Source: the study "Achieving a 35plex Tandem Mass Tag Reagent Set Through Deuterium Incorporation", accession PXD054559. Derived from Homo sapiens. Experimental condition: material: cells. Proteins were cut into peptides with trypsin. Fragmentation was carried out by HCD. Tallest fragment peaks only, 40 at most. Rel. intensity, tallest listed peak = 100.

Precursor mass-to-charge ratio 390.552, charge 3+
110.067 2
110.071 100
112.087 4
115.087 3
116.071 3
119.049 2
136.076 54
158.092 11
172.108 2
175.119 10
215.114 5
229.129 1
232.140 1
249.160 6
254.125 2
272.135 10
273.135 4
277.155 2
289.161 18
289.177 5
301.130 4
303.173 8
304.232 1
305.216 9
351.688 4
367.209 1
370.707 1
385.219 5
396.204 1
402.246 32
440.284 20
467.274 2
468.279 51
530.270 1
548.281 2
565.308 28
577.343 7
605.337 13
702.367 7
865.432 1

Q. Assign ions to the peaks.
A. 175.12 [y1 +R], 232.14 [y2 +G], 289.16 [y3 +G], 402.25 [y4 +L], 565.31 [y5 +Y], 702.37 [y6 +H], 351.69 [y6²⁺], 468.28 [b1 +[+304.2071]-Y], 605.34 [b2 +H], 303.17 [b2²⁺], 158.09 [y1-NH3], 215.11 [y2-NH3], 272.14 [y3-NH3], 385.22 [y4-NH3], 548.28 [y5-NH3], 440.28 [a1], 577.34 [a2], 249.16 [int. YL-CO], 273.14 [int. HY-CO], 277.16 [int. YL], 301.13 [int. HY], 110.07 [H immonium], 112.09 [R-NH3 immonium], 136.08 [Y immonium], 305.22 [whole tag]

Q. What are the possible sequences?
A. [+304.2071]-YHYLGGR, 99%

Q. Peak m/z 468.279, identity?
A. Identity of m/z 468.279: b1 - the first residue (Y), charge 1+.

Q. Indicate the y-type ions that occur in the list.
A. y1, y2, y3, y4, y5 and y6.

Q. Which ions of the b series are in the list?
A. b1 and b2.